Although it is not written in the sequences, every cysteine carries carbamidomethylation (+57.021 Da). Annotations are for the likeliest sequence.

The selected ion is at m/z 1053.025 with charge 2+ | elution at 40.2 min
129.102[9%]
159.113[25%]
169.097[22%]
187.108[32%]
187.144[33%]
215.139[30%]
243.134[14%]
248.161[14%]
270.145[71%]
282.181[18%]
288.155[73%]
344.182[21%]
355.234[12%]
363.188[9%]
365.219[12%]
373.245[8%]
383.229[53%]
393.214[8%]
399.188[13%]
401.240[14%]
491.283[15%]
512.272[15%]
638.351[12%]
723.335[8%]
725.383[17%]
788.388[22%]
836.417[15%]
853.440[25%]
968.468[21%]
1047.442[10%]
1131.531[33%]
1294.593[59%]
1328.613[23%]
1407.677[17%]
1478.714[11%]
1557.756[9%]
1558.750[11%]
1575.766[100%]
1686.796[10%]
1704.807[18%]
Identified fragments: {"248.161": "y2 +TK", "363.188": "y3 +D", "491.283": "y4 +K", "638.351": "y5 +F", "725.383": "y6 +S", "853.440": "y7 +Q", "968.468": "y8 +D", "1131.531": "y9 +Y", "1294.593": "y10 +Y", "1407.677": "y11 +I", "1478.714": "y12 +A", "1575.766": "y13 +P", "788.388": "y13++", "1704.807": "y14 +E", "187.108": "b2 +SV", "288.155": "b3 +T", "401.240": "b4 +I", "129.102": "y1-H2O", "836.417": "y7-NH3", "1557.756": "y13-H2O", "1558.750": "y13-NH3", "1686.796": "y14-H2O", "169.097": "b2-H2O", "270.145": "b3-H2O", "383.229": "b4-H2O", "512.272": "b5-H2O", "159.113": "a2", "373.245": "a4", "187.144": "int(TI-CO)", "215.139": "int(TI)", "243.134": "int(IE)", "282.181": "int(PAI)", "344.182": "int(TIE)", "723.335": "int(PAIYYD)"}
Possible peptides:
  SVTIEPAIYYDQSFKDTK (0.99)
Modifications: none
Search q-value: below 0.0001
Residues whose order the peaks leave open: S1-V2, T17-K18

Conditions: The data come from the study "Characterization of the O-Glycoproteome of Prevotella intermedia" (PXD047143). The sample under study is from Prevotella intermedia ATCC 25611 = DSM 20706. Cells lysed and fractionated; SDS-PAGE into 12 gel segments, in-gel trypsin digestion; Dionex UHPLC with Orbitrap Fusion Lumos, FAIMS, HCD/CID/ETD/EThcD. Experimental condition: strain: ATCC 25611. Proteins were proteolysed with trypsin. The measurements were made on Orbitrap Fusion Lumos.